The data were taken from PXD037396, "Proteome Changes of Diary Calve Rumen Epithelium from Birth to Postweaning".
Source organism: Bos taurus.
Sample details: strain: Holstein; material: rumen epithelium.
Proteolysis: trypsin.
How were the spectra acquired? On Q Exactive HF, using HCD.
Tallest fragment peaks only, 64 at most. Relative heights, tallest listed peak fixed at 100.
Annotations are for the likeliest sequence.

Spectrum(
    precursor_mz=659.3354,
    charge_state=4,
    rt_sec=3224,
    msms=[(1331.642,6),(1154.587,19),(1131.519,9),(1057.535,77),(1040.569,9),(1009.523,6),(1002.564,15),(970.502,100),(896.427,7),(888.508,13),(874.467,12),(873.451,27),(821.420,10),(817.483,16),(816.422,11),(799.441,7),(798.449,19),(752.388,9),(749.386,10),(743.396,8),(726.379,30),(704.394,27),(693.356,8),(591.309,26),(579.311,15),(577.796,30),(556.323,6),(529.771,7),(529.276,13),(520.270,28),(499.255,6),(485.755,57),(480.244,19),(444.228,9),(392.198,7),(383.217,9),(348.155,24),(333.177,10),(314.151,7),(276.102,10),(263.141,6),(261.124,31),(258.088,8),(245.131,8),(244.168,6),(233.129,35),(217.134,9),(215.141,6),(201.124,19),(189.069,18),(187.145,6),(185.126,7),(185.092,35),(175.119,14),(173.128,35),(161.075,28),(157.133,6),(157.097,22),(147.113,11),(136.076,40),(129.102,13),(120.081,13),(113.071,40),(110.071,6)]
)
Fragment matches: Imm-H at 110.071, a2+ at 161.075, y1+ at 175.119, b2+ at 189.069, b3-H2O+ at 258.088, b3+ at 276.102, y3+ at 383.217, y4+ at 520.270, y5+ at 591.309, y6+ at 704.394, y14-H2O++ at 743.396, y21+++ at 749.386, y14++ at 752.388, y7+ at 817.483, y8+ at 888.508, y9+ at 1002.564
Call: GMSISDLADKLSADDLNALIAHAHR - 99%
Mods: none
Monoisotopic mass: 2633.3231 Da
Explained intensity: 21%
From protein: MICOS complex subunit MIC60 (IMMT, A0A3Q1LYI6)
Protein positions: 308-332
Observed mass: 2633.312 Da